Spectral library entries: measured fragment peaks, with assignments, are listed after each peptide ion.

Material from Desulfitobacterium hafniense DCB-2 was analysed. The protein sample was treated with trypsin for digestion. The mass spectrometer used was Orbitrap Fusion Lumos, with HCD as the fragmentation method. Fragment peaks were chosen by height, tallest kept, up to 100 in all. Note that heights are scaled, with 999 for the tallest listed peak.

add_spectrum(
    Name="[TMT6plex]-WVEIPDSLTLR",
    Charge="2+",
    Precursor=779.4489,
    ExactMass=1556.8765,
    ions=[(116.07, 34), (120.08, 29), (136.08, 35), (156.11, 29), (158.09, 91, "y1-NH3"), (173.13, 28, "SL-CO internal"), (173.15, 55), (175.12, 464, "y1"), (175.16, 52), (178.25, 167), (185.09, 24, "PD-CO internal"), (186.15, 51), (187.14, 116, "LT-CO internal"), (188.16, 98), (188.17, 25), (197.13, 31, "LT-H2O internal"), (201.12, 53, "SL internal"), (213.09, 162, "PD internal"), (215.14, 72, "LT internal"), (229.12, 39, "VE internal"), (230.17, 999, "intact tag"), (238.08, 93), (247.13, 23), (271.18, 86, "y2-NH3"), (282.11, 92, "PDS-H2O internal"), (284.16, 45, "SLT-H2O internal"), (286.16, 24), (288.20, 65, "y2"), (300.12, 189, "PDS internal"), (302.17, 53, "SLT internal"), (337.15, 52), (354.21, 23), (367.20, 58), (372.23, 85, "y3-NH3"), (376.28, 81), (385.21, 41), (388.26, 206, "a1"), (389.25, 47, "y3"), (395.19, 55), (397.25, 23), (413.20, 50, "IPDS internal"), (414.29, 24), (416.25, 498, "b1"), (478.23, 28), (487.33, 68, "a2"), (496.24, 83), (501.32, 43), (502.34, 39, "y4"), (505.32, 26), (514.25, 57, "PDSLT internal"), (515.32, 217, "b2"), (545.34, 50), (571.36, 44, "y5-H2O"), (572.34, 43, "y5-NH3"), (589.37, 959, "y5"), (599.31, 28), (599.34, 30), (606.37, 25), (609.33, 52), (616.37, 114, "a3"), (620.36, 37), (627.34, 38, "PDSLTL internal"), (628.42, 35), (644.36, 865, "b3"), (655.38, 31), (687.37, 30, "y6-NH3"), (719.43, 24), (720.43, 26), (729.45, 103, "a4"), (741.51, 24), (756.45, 23), (757.45, 715, "b4"), (770.44, 42, "parent-H2O++"), (784.42, 109, "y7-NH3"), (801.45, 359, "y7"), (847.49, 25), (848.50, 41), (914.53, 312, "y8"), (919.53, 34), (961.58, 25), (969.53, 236, "b6"), (1025.56, 67, "y9-H2O"), (1028.56, 23, "a7"), (1038.55, 67, "b7-H2O"), (1043.58, 282, "y9"), (1056.56, 173, "b7"), (1077.52, 36), (1142.64, 430, "y10"), (1151.64, 23, "b8-H2O"), (1169.64, 43, "b8"), (1252.68, 40, "b9-H2O"), (1270.69, 30, "b9"), (1328.72, 213), (1358.74, 24), (1382.74, 62), (1385.74, 67), (1399.76, 263), (1400.76, 457), (1402.77, 301), (1403.77, 302)]
)
Confidence: 99%

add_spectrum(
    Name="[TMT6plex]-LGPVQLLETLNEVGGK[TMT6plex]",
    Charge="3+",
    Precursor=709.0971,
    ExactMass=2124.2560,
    ions=[(101.07, 47, "Q immonium"), (102.06, 13, "E immonium"), (167.08, 13), (169.13, 14, "PV-CO internal"), (176.16, 15), (178.25, 13), (178.25, 56), (183.11, 21), (185.06, 15), (185.09, 17), (187.14, 65, "TL-CO internal"), (195.08, 30), (197.13, 20, "PV internal"), (199.18, 42, "LL-CO internal"), (201.12, 12), (211.11, 17), (213.09, 62, "ET-H2O internal"), (214.16, 18, "QL-CO internal"), (215.14, 61, "TL internal"), (216.10, 29, "NE-CO internal"), (226.08, 58, "NE-H2O internal"), (227.18, 44, "LL internal"), (228.14, 35, "VQ internal"), (230.17, 233, "intact tag"), (230.18, 11), (231.10, 17, "ET internal"), (235.17, 12), (242.15, 15, "QL internal"), (243.13, 74, "LE internal"), (244.09, 94, "NE internal"), (249.17, 78), (280.17, 23), (284.71, 26), (298.18, 12), (298.70, 103), (307.22, 37), (308.16, 18), (315.26, 37, "a1"), (325.19, 16, "PVQ internal"), (326.17, 103, "LET-H2O internal"), (329.18, 22, "TLN internal"), (340.15, 18), (343.16, 21, "NEV internal"), (343.26, 83, "b1"), (344.18, 23, "LET internal"), (356.22, 20, "LLE internal"), (357.18, 24, "LNE internal"), (362.73, 280), (376.28, 105, "y1"), (400.28, 229, "b2"), (411.23, 14), (419.28, 241), (433.30, 224, "y2"), (439.26, 14), (458.23, 24, "ETLN internal"), (472.31, 15, "y3-H2O"), (475.82, 62), (489.32, 20), (490.32, 999, "y3"), (497.33, 21, "b3"), (500.30, 12), (540.34, 17), (568.40, 101, "a4"), (587.27, 11), (589.39, 421, "y4"), (590.86, 21), (596.40, 358, "b4"), (599.37, 21), (613.43, 44), (624.40, 11), (696.46, 78, "a5"), (700.42, 52, "y5-H2O"), (718.43, 117, "y5"), (723.46, 16), (724.46, 984, "b5"), (728.42, 17), (768.95, 26), (769.45, 38), (809.55, 96, "a6"), (815.45, 61, "y6-NH3"), (820.52, 20, "b6-NH3"), (832.48, 266, "y6"), (837.54, 694, "b6"), (843.44, 33), (922.63, 27, "a7"), (928.53, 22, "y7-NH3"), (945.56, 53, "y7"), (950.63, 220, "b7"), (1029.58, 19, "y8-NH3"), (1046.61, 37, "y8"), (1051.68, 30, "a8"), (1079.67, 189, "b8"), (1136.70, 24), (1158.63, 27, "y9-NH3"), (1162.71, 138, "b9-H2O"), (1175.65, 24, "y9"), (1180.72, 85, "b9"), (1275.79, 14, "b10-H2O"), (1293.80, 15, "b10"), (1294.80, 15, "b10 13C")]
)
Confidence: 99%

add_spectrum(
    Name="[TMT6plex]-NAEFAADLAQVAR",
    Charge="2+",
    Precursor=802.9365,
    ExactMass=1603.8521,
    ions=[(101.07, 65, "Q immonium"), (110.07, 59), (112.09, 30, "R-NH3 immonium"), (115.09, 26), (116.07, 47), (120.08, 54, "F immonium"), (136.08, 36), (158.09, 108, "y1-NH3"), (171.11, 30, "VA internal"), (173.15, 63), (175.12, 386, "y1"), (175.16, 28), (176.16, 39), (176.17, 26), (178.25, 292), (178.26, 69), (183.08, 25), (185.13, 38, "LA internal"), (186.15, 43), (188.16, 70), (200.10, 73, "AQ internal"), (200.14, 46, "QV-CO internal"), (201.12, 27, "DL-CO internal"), (228.13, 33, "QV internal"), (229.12, 29, "DL internal"), (229.13, 77, "y2-NH3"), (230.16, 27), (230.17, 589, "intact tag"), (230.18, 43), (246.16, 77, "y2"), (254.15, 29), (258.11, 60, "AAD internal"), (273.21, 31), (299.17, 64, "AQV internal"), (300.16, 46, "ADL internal"), (313.19, 83, "LAQ internal"), (316.22, 157, "a1"), (328.20, 75, "y3-NH3"), (331.22, 40), (344.21, 363, "b1"), (345.20, 43), (345.23, 31, "y3"), (346.19, 39), (348.16, 31, "AEF internal"), (371.19, 50, "AADL internal"), (376.28, 41), (381.70, 88), (387.26, 122, "a2"), (389.22, 50), (405.18, 56, "FAAD internal"), (415.25, 183, "b2"), (416.31, 25), (417.22, 32), (442.23, 46), (444.30, 49), (454.19, 24), (456.26, 32, "y4-NH3"), (473.28, 58, "y4"), (516.21, 29), (516.30, 75, "a3"), (544.29, 479, "b3"), (544.32, 34, "y5"), (602.38, 25), (607.37, 74), (657.41, 748, "y6"), (658.32, 49), (663.37, 76, "a4"), (691.36, 328, "b4"), (720.45, 28), (721.45, 57), (734.40, 36, "a5"), (739.40, 26), (746.44, 30), (748.38, 25), (762.40, 244, "b5"), (772.43, 95, "y7"), (794.42, 57, "parent-NH3++"), (833.44, 107, "b6"), (843.47, 101, "y8"), (914.51, 183, "y9"), (931.44, 73, "b7-NH3"), (948.46, 999, "b7"), (948.55, 35), (948.57, 29), (949.57, 61), (1061.56, 323), (1132.59, 195, "b9"), (1172.61, 50, "y11-H2O"), (1190.62, 135, "y11"), (1260.64, 91, "b10"), (1261.65, 219, "y12"), (1358.67, 35), (1375.70, 121), (1429.71, 40), (1430.71, 52), (1432.72, 85), (1446.74, 260), (1447.74, 329), (1449.75, 225), (1450.74, 254)]
)
Confidence: 99%

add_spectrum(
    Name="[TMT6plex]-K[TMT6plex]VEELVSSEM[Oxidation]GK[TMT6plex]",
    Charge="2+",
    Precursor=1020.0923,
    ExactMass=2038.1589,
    ions=[(109.79, 19), (109.79, 14), (173.15, 17), (175.16, 11), (176.16, 16), (178.25, 50), (186.15, 14), (188.16, 15), (230.17, 256, "intact tag"), (230.18, 13), (260.21, 10), (273.21, 19), (301.24, 21), (376.28, 41, "y1"), (433.30, 101, "y2"), (459.28, 12), (472.80, 13), (488.30, 12), (516.34, 81, "y3-CH4SO"), (529.34, 11), (559.44, 48, "a1"), (580.33, 10, "y3"), (587.43, 154, "b1"), (645.38, 23, "y4-CH4SO"), (658.50, 37, "a2"), (686.50, 51, "b2"), (732.41, 41, "y5-CH4SO"), (787.55, 28, "a3"), (815.54, 81, "b3"), (819.44, 103, "y6-CH4SO"), (883.44, 11, "y6"), (900.53, 12), (909.03, 12), (909.53, 16), (911.03, 17), (916.59, 48, "a4"), (918.51, 55, "y7-CH4SO"), (944.58, 157, "b4"), (945.07, 93), (979.09, 54), (987.59, 11), (988.09, 999, "parent-CH4SO++"), (998.61, 15), (999.61, 16), (1011.08, 10, "parent-H2O++"), (1012.58, 34), (1029.67, 52, "a5"), (1031.60, 44, "y8-CH4SO"), (1057.67, 137, "b5"), (1128.74, 40, "a6"), (1156.74, 119, "b6"), (1160.64, 38, "y9-CH4SO"), (1215.77, 17, "a7"), (1225.76, 13, "b7-H2O"), (1243.77, 52, "b7"), (1271.67, 12), (1289.68, 53, "y10-CH4SO"), (1302.81, 21, "a8"), (1312.79, 19, "b8-H2O"), (1330.80, 33, "b8"), (1373.84, 20), (1388.75, 77, "y11-CH4SO"), (1431.85, 45, "a9"), (1441.83, 15, "b9-H2O"), (1459.84, 57, "b9"), (1542.88, 22, "b10-CH4SO"), (1617.92, 19), (1660.92, 12), (1746.01, 29), (1800.03, 15), (1817.05, 61), (1818.05, 91)]
)
Confidence: 99%

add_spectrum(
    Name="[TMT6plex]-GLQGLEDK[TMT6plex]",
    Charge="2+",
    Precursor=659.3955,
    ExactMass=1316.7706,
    ions=[(100.10, 10), (110.07, 43), (143.12, 13), (158.13, 14), (158.14, 18), (168.08, 11), (171.94, 12), (173.15, 58), (175.00, 11), (175.16, 20), (176.16, 33), (176.17, 14), (178.25, 64), (178.26, 29), (186.09, 19, "QG internal"), (186.15, 65), (188.15, 14), (188.16, 109), (188.17, 19), (193.32, 11), (215.16, 14), (218.15, 15), (221.16, 16), (229.17, 20), (230.17, 999, "intact tag"), (230.18, 42), (232.62, 10), (243.13, 15, "LE internal"), (247.11, 11), (251.78, 10), (259.20, 96, "a1"), (267.33, 11), (282.15, 20), (287.19, 382, "b1"), (299.17, 35, "LQG internal"), (315.26, 16), (330.27, 17), (331.26, 20), (333.18, 14), (343.26, 13), (358.27, 11, "y1-H2O"), (372.28, 283, "a2"), (376.28, 605, "y1"), (400.28, 290, "b2"), (417.30, 50), (444.30, 21), (447.22, 17), (491.30, 199, "y2"), (500.34, 117, "a3"), (525.23, 20), (528.34, 274, "b3"), (539.55, 12), (557.36, 36, "a4"), (585.36, 278, "b4"), (598.12, 15), (602.34, 22, "y3-H2O"), (612.39, 22), (620.35, 133, "y3"), (630.29, 11), (632.33, 13), (633.33, 17), (650.39, 40, "parent-H2O++"), (670.45, 148, "a5"), (698.44, 168, "b5"), (733.43, 77, "y4"), (743.36, 18), (772.44, 16, "y5-H2O"), (773.28, 14), (785.38, 16), (790.45, 254, "y5"), (799.49, 57, "a6"), (827.49, 159, "b6"), (845.50, 25), (870.53, 37), (900.50, 25, "y6-H2O"), (901.49, 95, "y6-NH3"), (918.51, 96, "y6"), (925.49, 20, "b7-NH3"), (942.51, 397, "b7"), (959.54, 19), (960.52, 146), (996.41, 13), (996.56, 14), (1001.53, 20), (1003.53, 18), (1009.54, 15), (1031.60, 70, "y7"), (1088.62, 128), (1111.50, 17), (1141.65, 22), (1142.64, 90), (1145.65, 56), (1159.66, 388), (1160.66, 519), (1162.67, 255)]
)
Confidence: 99%

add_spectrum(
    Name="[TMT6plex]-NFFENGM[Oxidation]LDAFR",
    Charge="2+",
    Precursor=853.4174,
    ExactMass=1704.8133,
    ions=[(110.07, 35), (112.09, 32, "R-NH3 immonium"), (115.09, 35), (116.07, 41), (120.08, 26), (120.08, 246, "F immonium"), (136.08, 40), (158.09, 140, "y1-NH3"), (159.10, 67), (173.15, 48), (175.12, 472, "y1"), (175.16, 26), (176.16, 60), (178.25, 264), (186.15, 47), (188.16, 69), (190.10, 73), (191.12, 97, "AF-CO internal"), (197.13, 24), (219.11, 48, "AF internal"), (226.08, 26), (229.12, 50, "LD internal"), (230.17, 648, "intact tag"), (247.20, 50), (255.11, 29), (273.21, 42), (276.18, 36), (288.14, 28), (295.14, 32, "FF internal"), (299.19, 48), (300.16, 31, "LDA internal"), (305.16, 156, "y2-NH3"), (316.22, 176, "a1"), (322.19, 74, "y2"), (344.21, 500, "b1"), (345.20, 32), (348.13, 24), (349.12, 26), (358.19, 52), (369.18, 28), (376.20, 64, "y3-NH3"), (376.28, 49), (377.21, 55), (393.23, 999, "y3"), (409.19, 26), (462.25, 32), (463.29, 307, "a2"), (464.25, 39), (469.73, 95), (488.74, 24), (491.23, 64, "y4-NH3"), (491.28, 346, "b2"), (508.25, 73, "y4"), (545.29, 45), (610.36, 156, "a3"), (621.34, 111, "y5"), (638.35, 241, "b3"), (658.38, 26), (676.34, 39), (704.38, 28, "y6-CH4SO"), (739.40, 110, "a4"), (750.37, 27, "b4-NH3"), (761.40, 75, "y7-CH4SO"), (767.39, 323, "b4"), (777.87, 28), (785.90, 25), (786.38, 239), (812.90, 64), (821.42, 580, "parent-CH4SO++"), (836.41, 70), (845.90, 31), (858.41, 70), (875.44, 194, "y8-CH4SO"), (881.44, 166, "b5"), (921.44, 28, "b6-NH3"), (938.46, 278, "b6"), (986.47, 31), (993.50, 40), (995.48, 50), (1004.48, 152, "y9-CH4SO"), (1021.50, 184, "b7-CH4SO"), (1080.57, 50), (1081.47, 39), (1085.49, 38, "b7"), (1134.59, 39, "b8-CH4SO"), (1151.55, 185, "y10-CH4SO"), (1161.53, 31), (1232.58, 71), (1249.61, 220, "b9-CH4SO"), (1298.62, 185, "y11-CH4SO"), (1308.60, 38), (1320.64, 40, "b10-CH4SO"), (1395.63, 59), (1412.66, 95), (1414.62, 62), (1466.67, 64), (1469.67, 31), (1483.70, 256), (1484.70, 287), (1486.71, 156)]
)
Confidence: 99%